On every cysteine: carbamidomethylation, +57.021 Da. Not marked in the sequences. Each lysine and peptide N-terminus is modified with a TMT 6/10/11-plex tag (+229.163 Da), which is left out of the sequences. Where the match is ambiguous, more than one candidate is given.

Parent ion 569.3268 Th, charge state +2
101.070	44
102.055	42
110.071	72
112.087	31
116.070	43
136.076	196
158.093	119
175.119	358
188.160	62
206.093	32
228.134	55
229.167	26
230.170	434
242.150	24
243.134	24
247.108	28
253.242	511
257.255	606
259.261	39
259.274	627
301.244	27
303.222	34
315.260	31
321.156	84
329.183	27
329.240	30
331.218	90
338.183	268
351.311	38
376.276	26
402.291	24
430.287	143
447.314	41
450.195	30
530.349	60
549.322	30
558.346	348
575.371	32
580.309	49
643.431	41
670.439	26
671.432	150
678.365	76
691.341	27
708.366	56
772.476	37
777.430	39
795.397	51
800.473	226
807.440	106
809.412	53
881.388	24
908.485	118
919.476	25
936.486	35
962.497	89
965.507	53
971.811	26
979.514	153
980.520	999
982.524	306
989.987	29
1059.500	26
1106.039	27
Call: TVQIEYR, 0.99
Mods: only the fixed ones; Calculated monoisotopic mass: 1136.6393 Da; Mass error: -0.2 ppm; Matched intensity: 40%; Protein's organism: Mytilus galloprovincialis
Identified fragments: 101.070 is immonium Q, 102.055 is immonium E, 112.087 is immonium R-NH3, 136.076 is immonium Y, 158.093 is y1-NH3+, 175.119 is y1+, 230.170 is tag ion, 303.222 is a1+, 321.156 is y2-NH3+, 331.218 is b1+, 338.183 is y2+, 402.291 is a2+, 430.287 is b2+, 450.195 is y3-NH3+, 530.349 is a3+, 558.346 is b3+, 580.309 is y4+, 643.431 is a4+, 671.432 is b4+, 691.341 is y5-NH3+, 708.366 is y5+, 772.476 is a5+, 800.473 is b5+, 807.440 is y6+

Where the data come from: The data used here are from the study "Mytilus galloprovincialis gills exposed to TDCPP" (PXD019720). The sample was taken from Mytilus galloprovincialis. Sample details: run type: fraction series; material: gills; mixed conditions: control, solvent control (acetone) and TDCPP 10 µg/L at 7 and 28 days; extract: high pH reversed-phase peptide fraction; fraction: fraction 3. For digestion, trypsin was used. The data come from LTQ Orbitrap Elite.